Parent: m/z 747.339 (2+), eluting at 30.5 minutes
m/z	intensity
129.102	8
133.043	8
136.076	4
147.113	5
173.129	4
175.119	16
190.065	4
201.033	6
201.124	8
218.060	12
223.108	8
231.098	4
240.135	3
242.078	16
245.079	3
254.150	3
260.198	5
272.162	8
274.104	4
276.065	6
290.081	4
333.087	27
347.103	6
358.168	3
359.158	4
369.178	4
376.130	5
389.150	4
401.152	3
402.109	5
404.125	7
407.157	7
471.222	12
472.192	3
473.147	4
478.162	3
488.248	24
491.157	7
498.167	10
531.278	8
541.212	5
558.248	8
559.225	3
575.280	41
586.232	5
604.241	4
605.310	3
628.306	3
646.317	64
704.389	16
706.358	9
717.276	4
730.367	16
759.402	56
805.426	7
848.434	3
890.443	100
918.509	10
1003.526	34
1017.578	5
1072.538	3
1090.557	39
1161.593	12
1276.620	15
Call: GC[Carbamidomethyl]DASIMIASPSER
Confidence: very strong
Formula: C59H100N18O23S2 | Calculated monoisotopic mass: 1492.6650 Da | Bonds covered: 10 of 13 | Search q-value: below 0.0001 | Source protein: Peroxidase 45 (PER45, Q96522) | Position in protein: 73-86 | Species: Arabidopsis thaliana | Observed mass: 1492.663 Da | Residues whose order the peaks leave open: G1-C2, P11-E13
Annotated peaks: imm. C(cam) = 133.043; SI-CO internal = 173.129; y1 = 175.119; a2 = 190.065; SI internal = 201.124; b2 = 218.060; ASI-H2O internal = 254.150; ASI internal = 272.162; DAS internal = 274.104; C[Carbamidomethyl]D internal = 276.065; b3 = 333.087; C[Carbamidomethyl]DA internal = 347.103; a4 = 376.130; b4 = 404.125; y4-NH3 = 471.222; b5-H2O = 473.147; y4 = 488.248; b5 = 491.157; y5-NH3 = 558.248; y5 = 575.280; b6-H2O = 586.232; b6 = 604.241; y6-H2O = 628.306; y6 = 646.317; b7-H2O = 717.276; y7 = 759.402; y8 = 890.443; y9 = 1003.526; y10 = 1090.557; y11 = 1161.593; y12 = 1276.620
Probably co-isolated: STC[Carbamidomethyl]EVLVTMQAQK [z=2] - y1 = 147.113; b4 = 478.162; y5 = 605.310; y6 = 706.358; y7 = 805.426; y8 = 918.509; y9 = 1017.578

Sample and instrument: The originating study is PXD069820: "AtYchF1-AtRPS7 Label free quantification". The sample derives from Arabidopsis thaliana. Digestion of the proteins employed trypsin. The spectra come from Orbitrap Fusion Lumos, and fragmentation was by HCD.